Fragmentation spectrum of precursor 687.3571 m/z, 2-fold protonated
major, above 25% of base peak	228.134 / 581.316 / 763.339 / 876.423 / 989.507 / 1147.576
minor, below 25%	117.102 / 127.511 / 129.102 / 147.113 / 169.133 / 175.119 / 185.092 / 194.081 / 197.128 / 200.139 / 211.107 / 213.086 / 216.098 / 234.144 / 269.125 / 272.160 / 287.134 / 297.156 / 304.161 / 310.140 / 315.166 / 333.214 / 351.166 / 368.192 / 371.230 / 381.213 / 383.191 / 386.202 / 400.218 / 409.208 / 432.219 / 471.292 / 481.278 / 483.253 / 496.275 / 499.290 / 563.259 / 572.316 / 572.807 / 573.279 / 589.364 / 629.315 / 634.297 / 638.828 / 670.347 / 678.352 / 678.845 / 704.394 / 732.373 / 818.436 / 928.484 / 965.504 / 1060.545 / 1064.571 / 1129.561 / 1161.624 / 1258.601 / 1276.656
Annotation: {"y10 2+": 581.316, "y8": 965.504, "b2": 213.086, "y10": 1161.624, "y2": 234.144, "a2": 185.092, "y11 2+": 638.828, "y7": 818.436, "y1-H2O": 129.102, "b3": 310.140, "b4": 409.208, "y9": 1064.571, "y10-NH3 2+": 572.807, "y1": 147.113, "y8 2+": 483.253, "y5": 589.364, "prec-NH3 2+": 678.845, "y10-H2O 2+": 572.316, "y3": 333.214, "a4": 381.213, "y11": 1276.656, "prec-H2O 2+": 678.352, "y6": 704.394}
Candidate: PDPVFNDQKVSK
Conf.: 99%
Modifications: none
Monoisotopic mass: 1372.6987 Da
Mass error: +0.7 ppm
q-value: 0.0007
Precursor neutral mass: 1372.700 Da

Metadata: Proteolysis: trypsin. Measured on Orbitrap Exploris 480 (HCD).